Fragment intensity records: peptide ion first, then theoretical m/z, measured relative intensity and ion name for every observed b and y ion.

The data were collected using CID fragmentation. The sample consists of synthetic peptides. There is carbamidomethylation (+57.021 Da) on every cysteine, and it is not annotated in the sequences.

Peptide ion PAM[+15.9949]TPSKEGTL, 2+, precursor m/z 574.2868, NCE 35
169.097 ... 3 b2
233.150 ... 5 y2
290.171 ... 1 y3
316.133 ... 20 b3
366.200 ... 2 y7^2
416.724 ... 3 y8^2
417.180 ... 32 b4
419.214 ... 3 y4
429.705 ... 5 b8^2
458.216 ... 3 b9^2
490.242 ... 8 y9^2
508.740 ... 19 b10^2
514.233 ... 5 b5
525.760 ... 8 y10^2
547.309 ... 20 y5
601.265 ... 8 b6
634.341 ... 10 y6
729.360 ... 10 b7
731.393 ... 100 y7
832.441 ... 43 y8
858.403 ... 6 b8
915.424 ... 12 b9
979.477 ... 25 y9
1016.472 ... 6 b10
1050.514 ... 8 y10

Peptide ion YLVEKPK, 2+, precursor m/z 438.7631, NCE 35
244.166 ... 2 y2
277.155 ... 37 b2
300.689 ... 2 y5^2
357.231 ... 4 y6^2
372.261 ... 6 y3
376.223 ... 5 b3
501.303 ... 22 y4
505.266 ... 3 b4
600.372 ... 100 y5
713.456 ... 6 y6

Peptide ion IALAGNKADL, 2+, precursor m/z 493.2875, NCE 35
185.128 ... 30 b2
247.129 ... 19 y2
298.213 ... 29 b3
318.166 ... 2 y3
369.250 ... 31 b4
370.227 ... 10 b8^2
401.227 ... 74 y8^2
426.271 ... 8 b5
427.740 ... 100 b9^2
436.745 ... 25 y9^2
446.261 ... 6 y4
540.314 ... 4 b6
560.304 ... 9 y5
617.325 ... 85 y6
668.409 ... 5 b7
688.362 ... 62 y7
739.446 ... 32 b8
801.446 ... 71 y8
854.473 ... 34 b9
872.484 ... 10 y9

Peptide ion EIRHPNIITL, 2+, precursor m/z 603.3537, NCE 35
233.150 ... 11 y2
346.234 ... 4 y3
374.198 ... 18 b6^2
399.235 ... 4 b3
430.741 ... 84 b7^2
459.318 ... 1 y4
482.290 ... 3 y8^2
487.283 ... 100 b8^2
536.294 ... 35 b4
537.806 ... 62 b9^2
538.832 ... 18 y9^2
573.361 ... 2 y5
670.413 ... 18 y6
747.390 ... 5 b6
807.472 ... 3 y7
860.474 ... 15 b7
963.573 ... 2 y8
973.558 ... 15 b8

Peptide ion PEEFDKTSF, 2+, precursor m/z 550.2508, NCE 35
166.086 ... 11 y1
227.103 ... 54 b2
253.118 ... 24 y2
299.148 ... 1 y5^2
354.166 ... 11 y3
356.145 ... 34 b3
372.682 ... 3 y6^2
373.671 ... 1 b6^2
424.195 ... 7 b7^2
467.711 ... 44 b8^2
482.261 ... 25 y4
501.724 ... 3 y8^2
503.214 ... 19 b4
597.288 ... 27 y5
618.241 ... 39 b5
744.356 ... 51 y6
746.336 ... 29 b6
847.383 ... 23 b7
873.399 ... 100 y7
934.415 ... 21 b8
1002.441 ... 24 y8

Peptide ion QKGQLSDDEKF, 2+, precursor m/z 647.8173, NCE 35
294.181 ... 10 y2
423.224 ... 20 y3
491.230 ... 5 y8^2
501.230 ... 10 b9^2
519.741 ... 15 y9^2
538.251 ... 25 y4
565.278 ... 100 b10^2
583.788 ... 30 y10^2
740.310 ... 10 y6
757.384 ... 10 b7
872.411 ... 15 b8
1001.453 ... 10 b9
1038.474 ... 15 y9

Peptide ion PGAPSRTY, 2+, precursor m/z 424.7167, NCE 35
155.081 ... 35 b2
182.081 ... 2 y1
226.119 ... 45 b3
283.129 ... 3 y2
312.161 ... 9 y5^2
323.171 ... 2 b4
334.180 ... 5 b7^2
347.680 ... 7 y6^2
439.230 ... 1 y3
526.262 ... 5 y4
566.305 ... 2 b6
623.315 ... 100 y5
667.352 ... 1 b7
694.352 ... 20 y6
751.373 ... 30 y7